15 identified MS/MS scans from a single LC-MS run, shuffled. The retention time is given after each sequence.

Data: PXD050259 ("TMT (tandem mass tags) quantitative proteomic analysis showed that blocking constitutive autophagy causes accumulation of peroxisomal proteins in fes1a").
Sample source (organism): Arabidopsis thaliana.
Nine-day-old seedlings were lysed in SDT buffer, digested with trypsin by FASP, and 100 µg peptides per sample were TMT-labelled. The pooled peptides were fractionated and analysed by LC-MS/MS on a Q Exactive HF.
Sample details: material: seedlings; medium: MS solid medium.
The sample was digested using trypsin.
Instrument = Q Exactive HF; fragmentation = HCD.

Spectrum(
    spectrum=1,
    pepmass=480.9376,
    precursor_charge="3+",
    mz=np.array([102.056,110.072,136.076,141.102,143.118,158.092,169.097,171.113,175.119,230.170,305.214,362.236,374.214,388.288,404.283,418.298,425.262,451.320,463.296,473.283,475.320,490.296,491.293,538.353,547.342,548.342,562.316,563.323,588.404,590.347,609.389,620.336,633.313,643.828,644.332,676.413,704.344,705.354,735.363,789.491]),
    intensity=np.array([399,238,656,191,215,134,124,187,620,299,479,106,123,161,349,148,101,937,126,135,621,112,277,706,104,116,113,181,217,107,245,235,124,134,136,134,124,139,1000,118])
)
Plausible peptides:
* [TMTpro]-WEDPASK[TMTpro] [confident]
What each peak is: 102.056 [imm. E], 305.214 [whole tag], 451.320 [y1], 463.296 [a1], 491.293 [b1], 538.353 [y2], 609.389 [y3], 620.336 [b2], 735.363 [b3]
Recorded at 49.3 min

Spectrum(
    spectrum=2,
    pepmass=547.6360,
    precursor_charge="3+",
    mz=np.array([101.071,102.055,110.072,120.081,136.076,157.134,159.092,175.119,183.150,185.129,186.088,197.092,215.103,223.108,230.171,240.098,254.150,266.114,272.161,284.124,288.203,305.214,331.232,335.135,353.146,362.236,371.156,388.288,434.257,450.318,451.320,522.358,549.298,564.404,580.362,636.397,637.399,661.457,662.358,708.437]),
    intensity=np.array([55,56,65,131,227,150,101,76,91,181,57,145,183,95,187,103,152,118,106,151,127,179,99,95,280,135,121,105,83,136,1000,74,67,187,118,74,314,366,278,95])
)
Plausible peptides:
* [TMTpro]-GWNVDGQEK[TMTpro] [fairly confident]
What each peak is: 101.071 [imm. Q], 102.055 [imm. E], 159.092 [imm. W], 305.214 [whole tag], 362.236 [b1], 451.320 [y1], 580.362 [y2], 662.358 [b3]
Recorded at 48.3 min

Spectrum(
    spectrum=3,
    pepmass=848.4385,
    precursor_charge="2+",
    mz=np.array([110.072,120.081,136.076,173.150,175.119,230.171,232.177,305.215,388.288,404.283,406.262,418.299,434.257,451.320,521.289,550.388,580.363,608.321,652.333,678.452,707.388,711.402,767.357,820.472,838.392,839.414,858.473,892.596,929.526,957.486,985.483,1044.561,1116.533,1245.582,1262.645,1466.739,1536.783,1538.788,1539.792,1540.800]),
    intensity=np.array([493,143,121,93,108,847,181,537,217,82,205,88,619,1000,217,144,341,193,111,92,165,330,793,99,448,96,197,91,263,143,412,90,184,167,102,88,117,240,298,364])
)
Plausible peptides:
* [TMTpro]-ESMDAFMEK[TMTpro] [fairly confident]
What each peak is: 120.081 [imm. F], 305.215 [whole tag], 406.262 [a1], 434.257 [b1], 451.320 [y1], 521.289 [b2], 580.363 [y2], 652.333 [b3], 711.402 [y3], 767.357 [b4], 838.392 [b5], 858.473 [y4], 1245.582 [y8-NH3]
Recorded at 66.7 min

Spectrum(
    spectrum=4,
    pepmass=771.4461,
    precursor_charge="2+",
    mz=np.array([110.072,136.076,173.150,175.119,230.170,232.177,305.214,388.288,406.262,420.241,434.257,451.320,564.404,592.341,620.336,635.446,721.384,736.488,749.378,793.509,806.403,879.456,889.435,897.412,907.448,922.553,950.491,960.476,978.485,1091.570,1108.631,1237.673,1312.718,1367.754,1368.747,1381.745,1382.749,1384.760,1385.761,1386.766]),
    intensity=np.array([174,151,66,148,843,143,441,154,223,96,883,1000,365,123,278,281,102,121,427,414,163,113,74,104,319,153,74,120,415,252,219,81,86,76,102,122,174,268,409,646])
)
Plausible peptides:
* [TMTpro]-EWEGTALK[TMTpro] [confident]
What each peak is: 305.214 [whole tag], 406.262 [a1], 434.257 [b1], 451.320 [y1], 564.404 [y2], 592.341 [a2], 620.336 [b2], 635.446 [y3], 721.384 [a3], 736.488 [y4], 749.378 [b3], 793.509 [y5], 806.403 [b4], 879.456 [a5], 889.435 [b5-H2O], 907.448 [b5], 922.553 [y6], 950.491 [a6], 960.476 [b6-H2O], 978.485 [b6], 1091.570 [b7], 1108.631 [y7]
Recorded at 57.1 min

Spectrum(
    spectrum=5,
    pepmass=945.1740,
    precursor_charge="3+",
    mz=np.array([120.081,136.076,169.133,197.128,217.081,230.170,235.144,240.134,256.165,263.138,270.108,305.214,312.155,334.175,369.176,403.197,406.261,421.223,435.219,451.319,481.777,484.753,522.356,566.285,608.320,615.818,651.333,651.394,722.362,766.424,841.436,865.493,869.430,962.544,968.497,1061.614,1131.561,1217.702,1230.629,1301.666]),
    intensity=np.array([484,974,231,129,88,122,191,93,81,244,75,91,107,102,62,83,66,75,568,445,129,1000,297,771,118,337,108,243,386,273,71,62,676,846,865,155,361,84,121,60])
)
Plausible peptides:
* [TMTpro]-TSDNFVYVASEVGVVPVDEAK[TMTpro] [confident]
What each peak is: 120.081 [imm. F], 136.076 [imm. Y], 169.133 [internal VP-CO], 197.128 [internal VP], 217.081 [internal SE], 235.144 [internal VY-CO], 256.165 [internal VGV], 263.138 [internal VY], 305.214 [whole tag], 312.155 [internal PVD], 334.175 [internal YVA], 406.261 [b1], 451.319 [y1], 481.777 [y6++], 522.356 [y2], 608.320 [b3], 651.394 [y3], 722.362 [b4], 766.424 [y4], 841.436 [a5], 865.493 [y5], 869.430 [b5], 962.544 [y6], 968.497 [b6], 1061.614 [y7], 1131.561 [b7], 1217.702 [y9], 1230.629 [b8], 1301.666 [b9]
Recorded at 76.6 min

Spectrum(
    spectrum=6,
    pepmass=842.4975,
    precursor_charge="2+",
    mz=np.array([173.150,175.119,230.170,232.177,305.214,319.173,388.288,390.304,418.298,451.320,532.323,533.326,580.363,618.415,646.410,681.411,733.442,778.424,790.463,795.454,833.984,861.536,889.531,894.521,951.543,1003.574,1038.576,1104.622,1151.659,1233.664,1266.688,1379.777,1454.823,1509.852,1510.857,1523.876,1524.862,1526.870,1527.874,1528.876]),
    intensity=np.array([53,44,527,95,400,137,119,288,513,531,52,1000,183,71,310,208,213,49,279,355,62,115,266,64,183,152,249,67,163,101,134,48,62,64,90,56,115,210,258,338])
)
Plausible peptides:
* [TMTpro]-IDISGVNTEK[TMTpro] [fairly confident]
What each peak is: 305.214 [whole tag], 390.304 [a1], 418.298 [b1], 451.320 [y1], 533.326 [b2], 580.363 [y2], 618.415 [a3], 646.410 [b3], 681.411 [y3], 733.442 [b4], 778.424 [y4-NH3], 790.463 [b5], 795.454 [y4], 833.984 [precursor-NH3++], 861.536 [a6], 889.531 [b6], 894.521 [y5], 951.543 [y6], 1003.574 [b7], 1038.576 [y7], 1104.622 [b8], 1151.659 [y8], 1233.664 [b9], 1266.688 [y9]
Recorded at 56.8 min

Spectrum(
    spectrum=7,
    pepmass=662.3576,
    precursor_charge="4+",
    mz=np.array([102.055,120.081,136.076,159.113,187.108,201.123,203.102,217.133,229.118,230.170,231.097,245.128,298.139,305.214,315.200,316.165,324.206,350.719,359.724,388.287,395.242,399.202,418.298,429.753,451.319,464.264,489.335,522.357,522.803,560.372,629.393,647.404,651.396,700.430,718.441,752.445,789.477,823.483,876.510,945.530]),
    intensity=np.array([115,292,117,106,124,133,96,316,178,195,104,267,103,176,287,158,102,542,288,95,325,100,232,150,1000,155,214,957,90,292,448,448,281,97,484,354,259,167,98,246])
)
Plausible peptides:
* [TMTpro]-LAASAASSVEVSSDPFATEAK[TMTpro] [confident]
What each peak is: 102.055 [imm. E], 120.081 [imm. F], 159.113 [internal SV-CO], 187.108 [internal SV], 201.123 [internal VE-CO], 203.102 [internal TE-CO], 217.133 [internal PF-CO], 229.118 [internal VE], 231.097 [internal TE], 245.128 [internal PF], 305.214 [whole tag], 316.165 [internal PFA], 418.298 [b1], 451.319 [y1], 489.335 [b2], 522.357 [y2], 560.372 [b3], 629.393 [b4-H2O], 647.404 [b4], 651.396 [y3], 700.430 [b5-H2O], 718.441 [b5], 752.445 [y4], 789.477 [b6], 823.483 [y5], 876.510 [b7], 945.530 [b8-H2O]
Recorded at 74.0 min

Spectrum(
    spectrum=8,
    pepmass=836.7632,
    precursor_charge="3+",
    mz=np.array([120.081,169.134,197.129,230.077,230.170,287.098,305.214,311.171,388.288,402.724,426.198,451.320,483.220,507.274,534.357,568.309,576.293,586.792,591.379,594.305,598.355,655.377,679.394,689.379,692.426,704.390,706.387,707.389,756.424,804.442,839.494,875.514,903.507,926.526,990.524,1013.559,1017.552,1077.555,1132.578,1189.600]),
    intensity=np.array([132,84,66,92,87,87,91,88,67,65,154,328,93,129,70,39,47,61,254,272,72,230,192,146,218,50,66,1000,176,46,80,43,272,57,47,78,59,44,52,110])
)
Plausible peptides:
* [TMTpro]-SDSLPVNDGLESSFTGM[Oxidation]K[TMTpro] [confident]
What each peak is: 120.081 [imm. F], 169.134 [internal PV-CO], 197.129 [internal PV], 230.077 [internal ND], 287.098 [internal NDG], 305.214 [whole tag], 311.171 [internal PVN], 426.198 [internal PVND], 451.320 [y1], 483.220 [internal PVNDG], 507.274 [b2], 534.357 [y2-CH4SO], 576.293 [b3-H2O], 591.379 [y3-CH4SO], 594.305 [b3], 598.355 [y2], 655.377 [y3], 679.394 [a4], 689.379 [b4-H2O], 692.426 [y4-CH4SO], 707.389 [b4], 756.424 [y4], 804.442 [b5], 839.494 [y5-CH4SO], 875.514 [a6], 903.507 [b6], 926.526 [y6-CH4SO], 990.524 [y6], 1013.559 [y7-CH4SO], 1017.552 [b7], 1077.555 [y7], 1132.578 [b8], 1189.600 [b9]
Recorded at 69.4 min

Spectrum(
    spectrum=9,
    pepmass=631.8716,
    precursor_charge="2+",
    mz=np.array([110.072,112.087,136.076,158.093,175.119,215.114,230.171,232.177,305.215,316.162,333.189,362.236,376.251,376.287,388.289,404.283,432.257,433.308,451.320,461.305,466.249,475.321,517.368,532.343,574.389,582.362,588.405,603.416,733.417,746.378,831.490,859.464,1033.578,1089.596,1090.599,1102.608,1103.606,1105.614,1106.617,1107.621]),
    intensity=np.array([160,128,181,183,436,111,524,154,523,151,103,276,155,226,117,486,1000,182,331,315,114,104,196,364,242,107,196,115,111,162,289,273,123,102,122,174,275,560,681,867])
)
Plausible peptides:
* [TMTpro]-VIAAGDVTGR [confident]
What each peak is: 112.087 [imm. R-NH3], 158.093 [y1-NH3], 175.119 [y1], 215.114 [y2-NH3], 305.215 [whole tag], 316.162 [y3-NH3], 333.189 [y3], 376.287 [a1], 404.283 [b1], 432.257 [y4], 517.368 [b2], 588.405 [b3], 746.378 [y8], 831.490 [b6], 859.464 [y9]
Recorded at 41.3 min

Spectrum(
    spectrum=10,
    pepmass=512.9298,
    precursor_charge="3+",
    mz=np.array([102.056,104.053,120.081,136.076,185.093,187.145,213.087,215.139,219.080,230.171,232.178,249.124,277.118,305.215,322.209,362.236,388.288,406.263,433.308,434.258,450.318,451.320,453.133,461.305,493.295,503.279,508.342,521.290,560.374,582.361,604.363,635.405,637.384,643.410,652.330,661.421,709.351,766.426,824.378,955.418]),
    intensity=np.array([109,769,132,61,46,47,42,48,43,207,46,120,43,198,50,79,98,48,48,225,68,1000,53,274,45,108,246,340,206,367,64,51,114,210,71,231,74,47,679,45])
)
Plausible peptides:
* [TMTpro]-ESMGDMMK[TMTpro] [confident]
What each peak is: 102.056 [imm. E], 104.053 [imm. M], 219.080 [internal SM], 305.215 [whole tag], 406.263 [a1], 433.308 [y1-H2O], 434.258 [b1], 451.320 [y1], 493.295 [a2], 503.279 [b2-H2O], 521.290 [b2], 582.361 [y2], 652.330 [b3], 709.351 [b4], 824.378 [b5], 955.418 [b6]
Recorded at 52.3 min

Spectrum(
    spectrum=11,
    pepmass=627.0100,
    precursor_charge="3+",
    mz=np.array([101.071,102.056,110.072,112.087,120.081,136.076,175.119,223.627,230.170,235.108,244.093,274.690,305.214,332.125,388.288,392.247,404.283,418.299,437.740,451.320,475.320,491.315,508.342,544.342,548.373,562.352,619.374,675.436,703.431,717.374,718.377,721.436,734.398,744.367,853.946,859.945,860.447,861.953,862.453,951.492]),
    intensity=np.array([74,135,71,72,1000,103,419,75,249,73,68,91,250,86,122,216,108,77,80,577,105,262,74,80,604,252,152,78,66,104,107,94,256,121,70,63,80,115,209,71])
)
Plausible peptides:
* [TMTpro]-VASLSNELSVERDR [confident]
What each peak is: 102.056 [imm. E], 112.087 [imm. R-NH3], 175.119 [y1], 223.627 [y3++], 305.214 [whole tag], 404.283 [b1], 437.740 [y7++], 475.320 [b2], 544.342 [b3-H2O], 562.352 [b3], 675.436 [b4], 744.367 [y6-NH3]
Recorded at 54.2 min

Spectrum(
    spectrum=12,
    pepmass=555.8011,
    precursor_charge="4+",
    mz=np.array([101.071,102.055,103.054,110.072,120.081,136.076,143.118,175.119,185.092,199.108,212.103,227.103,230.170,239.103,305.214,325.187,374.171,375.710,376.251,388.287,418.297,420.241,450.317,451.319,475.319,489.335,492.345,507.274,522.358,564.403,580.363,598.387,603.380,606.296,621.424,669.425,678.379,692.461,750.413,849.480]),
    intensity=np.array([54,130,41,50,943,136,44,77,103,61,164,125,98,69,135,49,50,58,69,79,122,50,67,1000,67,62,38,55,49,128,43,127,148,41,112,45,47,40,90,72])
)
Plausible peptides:
* [TMTpro]-LGQM[Oxidation]VPEFEEAAFK[TMTpro] [confident]
What each peak is: 101.071 [imm. Q], 102.055 [imm. E], 120.081 [imm. F], 199.108 [internal PE-CO], 227.103 [internal PE], 305.214 [whole tag], 374.171 [internal PEF], 418.297 [b1], 451.319 [y1], 475.319 [b2], 598.387 [y2], 603.380 [b3], 669.425 [y3], 750.413 [b4], 849.480 [b5]
Recorded at 75.3 min

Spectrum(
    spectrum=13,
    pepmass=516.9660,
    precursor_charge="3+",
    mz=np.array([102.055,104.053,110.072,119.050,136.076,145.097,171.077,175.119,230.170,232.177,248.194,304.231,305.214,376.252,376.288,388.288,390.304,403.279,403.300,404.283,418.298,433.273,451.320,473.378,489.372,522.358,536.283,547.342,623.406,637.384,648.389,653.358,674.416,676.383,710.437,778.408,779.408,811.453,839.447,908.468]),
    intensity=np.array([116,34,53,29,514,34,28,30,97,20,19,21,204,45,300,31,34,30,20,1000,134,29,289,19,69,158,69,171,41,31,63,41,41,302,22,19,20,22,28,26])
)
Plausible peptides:
* [TMTpro]-LEEYSTAK[TMTpro] [confident]
What each peak is: 102.055 [imm. E], 136.076 [imm. Y], 305.214 [whole tag], 390.304 [a1], 418.298 [b1], 451.320 [y1], 522.358 [y2], 547.342 [b2], 623.406 [y3], 648.389 [a3], 676.383 [b3], 710.437 [y4], 811.453 [a4], 839.447 [b4], 908.468 [b5-H2O]
Recorded at 47.2 min

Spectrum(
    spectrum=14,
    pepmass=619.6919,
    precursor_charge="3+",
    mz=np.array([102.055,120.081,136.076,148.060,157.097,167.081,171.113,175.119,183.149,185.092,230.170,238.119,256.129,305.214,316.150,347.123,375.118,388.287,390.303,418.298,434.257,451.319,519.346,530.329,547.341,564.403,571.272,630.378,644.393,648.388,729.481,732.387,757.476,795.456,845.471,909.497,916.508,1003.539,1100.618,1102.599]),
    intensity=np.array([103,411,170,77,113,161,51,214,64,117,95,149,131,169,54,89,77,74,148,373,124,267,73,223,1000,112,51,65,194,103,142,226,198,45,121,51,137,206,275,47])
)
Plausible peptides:
* [TMTpro]-IEPIPSALSDIIER [confident]
What each peak is: 102.055 [imm. E], 157.097 [internal PS-CO], 167.081 [internal PS-H2O], 175.119 [y1], 185.092 [internal PS], 238.119 [internal PSA-H2O], 256.129 [internal PSA], 305.214 [whole tag], 316.150 [internal LSD], 390.303 [a1], 418.298 [b1], 519.346 [a2], 530.329 [y4], 547.341 [b2], 571.272 [internal PSALSD], 644.393 [b3], 729.481 [a4], 732.387 [y6], 757.476 [b4], 845.471 [y7], 916.508 [y8], 1003.539 [y9]
Recorded at 78.3 min

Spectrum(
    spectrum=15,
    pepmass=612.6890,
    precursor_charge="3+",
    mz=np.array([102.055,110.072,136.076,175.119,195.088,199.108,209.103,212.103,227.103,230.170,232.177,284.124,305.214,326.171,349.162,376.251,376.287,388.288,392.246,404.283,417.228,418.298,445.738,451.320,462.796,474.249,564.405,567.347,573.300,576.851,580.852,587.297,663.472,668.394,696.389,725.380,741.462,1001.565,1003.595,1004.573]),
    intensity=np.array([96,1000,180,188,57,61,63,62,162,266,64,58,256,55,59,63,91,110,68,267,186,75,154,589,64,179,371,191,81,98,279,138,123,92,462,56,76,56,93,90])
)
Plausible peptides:
* [TMTpro]-VYEHGGPEVLK[TMTpro] [confident]
What each peak is: 102.055 [imm. E], 110.072 [imm. H], 136.076 [imm. Y], 195.088 [internal HG], 199.108 [internal PE-CO], 212.103 [internal GGP], 227.103 [internal PE], 284.124 [internal GPE], 305.214 [whole tag], 326.171 [internal PEV], 349.162 [internal HGGP], 376.287 [a1], 404.283 [b1], 417.228 [b4++], 445.738 [b5++], 451.320 [y1], 474.249 [b6++], 564.405 [y2], 567.347 [b2], 587.297 [b8++], 663.472 [y3], 668.394 [a3], 696.389 [b3]
Recorded at 46.5 min